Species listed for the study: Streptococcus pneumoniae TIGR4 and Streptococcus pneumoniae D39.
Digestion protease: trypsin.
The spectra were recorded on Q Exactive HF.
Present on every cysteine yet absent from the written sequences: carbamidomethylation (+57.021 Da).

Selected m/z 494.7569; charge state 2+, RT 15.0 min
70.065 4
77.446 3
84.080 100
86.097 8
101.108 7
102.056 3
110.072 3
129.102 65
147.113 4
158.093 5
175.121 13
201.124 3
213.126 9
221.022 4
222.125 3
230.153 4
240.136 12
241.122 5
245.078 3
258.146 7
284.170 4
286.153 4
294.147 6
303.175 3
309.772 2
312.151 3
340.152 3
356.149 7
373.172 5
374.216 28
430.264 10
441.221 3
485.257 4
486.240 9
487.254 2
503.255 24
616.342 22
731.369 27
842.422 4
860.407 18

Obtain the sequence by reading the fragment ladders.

The precursor at m/z 494.7569, charge 2+, has a neutral mass of 987.499 Da.

From the C-terminus, the y series, with water plus one proton (19.018) as its origin:
y1 175.121: +156.103 = R
y ion 303.175: +128.054 = a gap that fits Q, or A + G (order open)
y ion 374.216: +71.041 = A
y ion 503.255: +129.039 = E
y ion 616.342: +113.087 = L/I
y ion 731.369: +115.027 = D
y ion 860.407: +129.038 = E
Remainder from the last y ion to MH+: 128.10 = K

b series, read from the N-terminus, starting from a proton (1.007):
b2 258.146: +257.139 = a gap that fits E + K, or R + T (order open)
b3 373.172: +115.026 = D

Reading, N- to C-terminus: KEDLEA{128.054}R (unresolved stretches are given as masses). Any L could be I.

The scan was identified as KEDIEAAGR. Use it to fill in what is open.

128.054: AG, 128.059 by calculation
Peptide mass: 987.499 Da (calculated).

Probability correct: 99%
Fragment annotation:
- y1, 175.121
- y3, 303.175
- y4, 374.216
- y5, 503.255
- y6, 616.342
- y7, 731.369
- y8, 860.407
- b2, 258.146
- b3, 373.172
- y1-NH3, 158.093
- y3-NH3, 286.153
- b2-H2O, 240.136
- b2-NH3, 241.122
- b3-NH3, 356.149
- a1, 101.108
- a2, 230.153
- parent-NH3++, 486.240
- int. ED, 245.078
- imm(K-NH3), 84.080
- imm(L/I), 86.097
- imm(E), 102.056